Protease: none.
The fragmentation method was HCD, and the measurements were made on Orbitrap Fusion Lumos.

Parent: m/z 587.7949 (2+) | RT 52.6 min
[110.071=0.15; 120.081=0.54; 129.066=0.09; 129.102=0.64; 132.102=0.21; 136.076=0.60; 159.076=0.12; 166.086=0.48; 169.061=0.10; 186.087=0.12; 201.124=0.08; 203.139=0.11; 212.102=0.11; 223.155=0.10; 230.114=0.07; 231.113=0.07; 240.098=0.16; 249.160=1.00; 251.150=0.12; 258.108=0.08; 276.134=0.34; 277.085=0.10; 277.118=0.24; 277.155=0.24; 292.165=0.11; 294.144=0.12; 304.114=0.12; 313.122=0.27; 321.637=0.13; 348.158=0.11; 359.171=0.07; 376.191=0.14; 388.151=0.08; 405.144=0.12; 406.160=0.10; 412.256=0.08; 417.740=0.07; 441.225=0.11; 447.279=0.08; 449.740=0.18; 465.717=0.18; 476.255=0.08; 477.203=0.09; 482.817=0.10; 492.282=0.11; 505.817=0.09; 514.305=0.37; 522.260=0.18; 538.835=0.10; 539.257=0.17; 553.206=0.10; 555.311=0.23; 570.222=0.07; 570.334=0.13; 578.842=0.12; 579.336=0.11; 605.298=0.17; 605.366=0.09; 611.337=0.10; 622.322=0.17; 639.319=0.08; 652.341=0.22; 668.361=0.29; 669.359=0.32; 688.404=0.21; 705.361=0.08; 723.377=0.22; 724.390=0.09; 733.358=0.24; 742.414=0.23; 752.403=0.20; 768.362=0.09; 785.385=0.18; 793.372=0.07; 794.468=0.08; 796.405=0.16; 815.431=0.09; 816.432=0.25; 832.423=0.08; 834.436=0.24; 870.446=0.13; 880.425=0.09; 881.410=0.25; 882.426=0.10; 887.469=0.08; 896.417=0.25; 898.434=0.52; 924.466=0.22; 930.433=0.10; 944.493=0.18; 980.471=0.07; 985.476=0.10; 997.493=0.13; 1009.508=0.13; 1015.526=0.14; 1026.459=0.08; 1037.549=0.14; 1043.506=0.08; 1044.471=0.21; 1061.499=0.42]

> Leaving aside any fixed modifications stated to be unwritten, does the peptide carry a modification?
Yes. Modification(s): oxidation on M6.

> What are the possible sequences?
IYKSIM[+15.9949]EQF
Match confidence: 0.99
Alternatives: none

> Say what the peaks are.
a2 249.16 | imm. Y 136.08 | imm. F 120.08 | y7 898.43 | y1 166.09 | y8 1061.50 | y2-H2O 276.13 | y7-NH3 881.41 | y7-CH4SO 834.44 | b2 277.16 | y2-NH3 277.12 | y8-NH3 1044.47 | b6-CH4SO 688.40 | b6 752.40 | b8 1009.51 | y8-CH4SO 997.49 | y2 294.14 | int. M[+15.9949]EQ 405.14 | int. SIM[+15.9949] 348.16 | b7^2+ 441.23 | b4 492.28 | y3-NH3 406.16 | b5 605.37 | int. SIM[+15.9949]E 477.20 | y7-H2O 880.43 | int. KSIM[+15.9949] 476.26 | y4 570.22

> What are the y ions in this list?
y1, y2, y4, y7 and y8.